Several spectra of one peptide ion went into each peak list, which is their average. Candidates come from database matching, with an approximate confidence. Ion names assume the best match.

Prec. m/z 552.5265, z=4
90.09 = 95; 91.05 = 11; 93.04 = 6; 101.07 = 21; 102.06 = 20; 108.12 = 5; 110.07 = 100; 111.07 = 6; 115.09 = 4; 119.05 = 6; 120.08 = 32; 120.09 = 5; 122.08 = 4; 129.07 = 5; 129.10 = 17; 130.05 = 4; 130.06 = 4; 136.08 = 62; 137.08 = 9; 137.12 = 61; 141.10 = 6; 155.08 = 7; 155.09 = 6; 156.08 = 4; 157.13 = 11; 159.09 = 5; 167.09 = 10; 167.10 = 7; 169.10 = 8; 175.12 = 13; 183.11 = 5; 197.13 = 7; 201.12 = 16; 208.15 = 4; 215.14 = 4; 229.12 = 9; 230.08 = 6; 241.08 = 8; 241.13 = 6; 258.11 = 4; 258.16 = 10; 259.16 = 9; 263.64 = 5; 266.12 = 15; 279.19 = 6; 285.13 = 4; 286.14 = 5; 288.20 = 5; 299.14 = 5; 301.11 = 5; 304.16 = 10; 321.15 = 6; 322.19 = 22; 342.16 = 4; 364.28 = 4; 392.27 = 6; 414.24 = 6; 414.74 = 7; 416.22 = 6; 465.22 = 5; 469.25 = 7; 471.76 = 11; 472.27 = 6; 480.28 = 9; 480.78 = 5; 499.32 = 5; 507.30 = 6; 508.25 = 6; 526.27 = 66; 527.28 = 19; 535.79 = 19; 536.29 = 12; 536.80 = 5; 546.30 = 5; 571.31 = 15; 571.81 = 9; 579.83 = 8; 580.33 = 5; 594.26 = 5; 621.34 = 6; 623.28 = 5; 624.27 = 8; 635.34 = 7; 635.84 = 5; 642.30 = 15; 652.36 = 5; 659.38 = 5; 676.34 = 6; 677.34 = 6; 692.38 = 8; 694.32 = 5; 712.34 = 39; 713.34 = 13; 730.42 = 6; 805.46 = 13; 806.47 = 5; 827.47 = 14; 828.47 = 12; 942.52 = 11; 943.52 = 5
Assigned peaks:
175.12 → y1 +R
536.29 → y9^2+
571.81 → y10^2+ +A
201.12 → b2 +K(deam)A
101.07 → b2^2+
110.07 → imm. H
120.08 → imm. F
Rank 1: K(deam)AAIDN(deam)AIHQ(deam)AQELANGFHR (65%); alternatively K(deam)AAIDN(deam)AIHQAQ(deam)ELANGFHR (10%); alternatively K(deam)AAIDN(deam)AIHQAQELAN(deam)GFHR (5%)

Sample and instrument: The analysed material came from Escherichia coli. Peptides were fragmented with HCD. Low-resolution MS/MS; allow 0.5 m/z on fragment masses.